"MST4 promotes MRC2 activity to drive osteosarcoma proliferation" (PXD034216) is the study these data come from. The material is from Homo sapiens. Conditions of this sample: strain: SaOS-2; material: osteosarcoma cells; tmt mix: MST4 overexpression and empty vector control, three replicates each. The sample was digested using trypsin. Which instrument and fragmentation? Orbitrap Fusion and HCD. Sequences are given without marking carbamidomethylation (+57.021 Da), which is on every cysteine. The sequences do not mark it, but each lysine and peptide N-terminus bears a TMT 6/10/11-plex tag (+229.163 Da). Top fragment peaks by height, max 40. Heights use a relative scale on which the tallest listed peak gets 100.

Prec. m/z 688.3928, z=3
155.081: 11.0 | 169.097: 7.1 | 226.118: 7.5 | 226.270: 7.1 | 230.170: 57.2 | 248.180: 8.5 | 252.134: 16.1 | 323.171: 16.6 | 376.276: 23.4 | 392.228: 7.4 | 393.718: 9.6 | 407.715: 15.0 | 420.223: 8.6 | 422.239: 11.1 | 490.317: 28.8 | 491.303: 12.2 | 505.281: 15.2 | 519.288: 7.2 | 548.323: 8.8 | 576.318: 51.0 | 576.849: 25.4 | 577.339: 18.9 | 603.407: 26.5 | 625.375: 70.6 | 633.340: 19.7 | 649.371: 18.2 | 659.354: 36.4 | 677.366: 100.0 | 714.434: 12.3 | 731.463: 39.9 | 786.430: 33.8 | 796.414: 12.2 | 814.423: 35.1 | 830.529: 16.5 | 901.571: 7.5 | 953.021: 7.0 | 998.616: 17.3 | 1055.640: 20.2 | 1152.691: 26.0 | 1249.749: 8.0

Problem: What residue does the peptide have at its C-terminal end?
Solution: K (lysine).

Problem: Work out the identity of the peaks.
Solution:
| m/z | ion |
|---|---|
| 376.276 | y1 |
| 490.317 | y2 |
| 603.407 | y3 |
| 731.463 | y4 |
| 830.529 | y5 |
| 901.571 | y6 |
| 998.616 | y7 |
| 1055.640 | y8 |
| 1152.691 | y9 |
| 576.849 | y9++ |
| 1249.749 | y10 |
| 625.375 | y10++ |
| 505.281 | b3 |
| 576.318 | b4 |
| 677.366 | b5 |
| 814.423 | b6 |
| 407.715 | b6++ |
| 714.434 | y4-NH3 |
| 491.303 | y7-NH3++ |
| 659.354 | b5-H2O |
| 796.414 | b6-H2O |
| 548.323 | a4 |
| 649.371 | a5 |
| 786.430 | a6 |
| 155.081 | int(PG) |
| 169.097 | int(PA) |
| 226.118 | int(GPA) |
| 252.134 | int(PPG) |
| 323.171 | int(PGPA) |
| 420.223 | int(PPGPA) |
| 422.239 | int(PGPAV) |
| 519.288 | int(PPGPAV) |
| 230.170 | whole tag |

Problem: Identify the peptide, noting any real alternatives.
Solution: SSTATHPPGPAVQLNK
P(correct): 99%
Lower-ranked matches: nothing close

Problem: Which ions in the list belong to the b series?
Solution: b3, b4, b5 and b6.

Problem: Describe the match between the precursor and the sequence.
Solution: m/z (calc) = 688.3932; error = -0.5 ppm.

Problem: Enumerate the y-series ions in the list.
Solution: y1, y2, y3, y4, y5, y6, y7, y8, y9 and y10.

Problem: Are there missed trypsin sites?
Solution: None.